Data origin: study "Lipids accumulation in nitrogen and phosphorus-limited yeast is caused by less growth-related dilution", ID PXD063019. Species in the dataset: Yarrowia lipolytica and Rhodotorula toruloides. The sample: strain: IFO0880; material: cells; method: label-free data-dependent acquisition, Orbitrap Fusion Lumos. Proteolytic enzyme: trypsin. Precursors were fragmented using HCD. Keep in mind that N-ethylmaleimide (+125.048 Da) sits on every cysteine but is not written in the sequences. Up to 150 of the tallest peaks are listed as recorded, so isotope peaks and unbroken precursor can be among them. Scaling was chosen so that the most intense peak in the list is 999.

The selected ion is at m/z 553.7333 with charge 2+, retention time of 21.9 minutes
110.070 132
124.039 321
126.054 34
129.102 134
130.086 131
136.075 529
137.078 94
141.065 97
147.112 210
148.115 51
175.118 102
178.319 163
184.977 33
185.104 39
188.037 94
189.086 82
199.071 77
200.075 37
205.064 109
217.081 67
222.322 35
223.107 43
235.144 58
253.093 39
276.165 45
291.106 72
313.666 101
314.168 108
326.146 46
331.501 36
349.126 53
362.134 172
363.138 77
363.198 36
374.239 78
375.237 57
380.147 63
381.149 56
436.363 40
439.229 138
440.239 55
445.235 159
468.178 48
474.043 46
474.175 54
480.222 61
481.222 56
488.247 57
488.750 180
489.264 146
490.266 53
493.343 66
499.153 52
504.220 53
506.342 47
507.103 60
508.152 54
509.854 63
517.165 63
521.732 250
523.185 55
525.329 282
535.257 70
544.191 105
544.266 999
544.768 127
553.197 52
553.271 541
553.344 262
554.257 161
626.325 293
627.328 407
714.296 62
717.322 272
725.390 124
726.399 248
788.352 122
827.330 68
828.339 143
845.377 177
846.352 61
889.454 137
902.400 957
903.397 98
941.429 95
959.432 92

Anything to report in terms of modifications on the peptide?
Yes, it is modified: oxidation on M2.

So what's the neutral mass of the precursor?
Applying (m/z − 1.00728) × 2 yields 1105.452 Da.

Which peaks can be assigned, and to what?
y1 175.118; y2 276.165; y3 439.229; y5 717.322; y6 788.352; y7 845.377; y8 902.400; b2 205.064; y7-NH3 828.339; b2-CH4SO 141.065; b5-CH4SO 326.146; parent-CH4SO²⁺ 521.732; int DYT-H2O 362.134; int DYT 380.147; imm(Y) 136.075; imm(Y) iso1 137.078; int DYT-H2O iso1 363.138; y8 iso1 903.397

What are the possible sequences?
GM(+15.99)GGAYDYTR
Assignment confidence: high
Other possibilities: none close

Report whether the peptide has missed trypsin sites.
None present.

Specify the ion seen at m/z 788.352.
m/z 788.352 is y6: the last 6 residues (AYDYTR), charge 1+.

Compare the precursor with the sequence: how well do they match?
A theoretical m/z of 553.7322 puts the error at +2.0 ppm.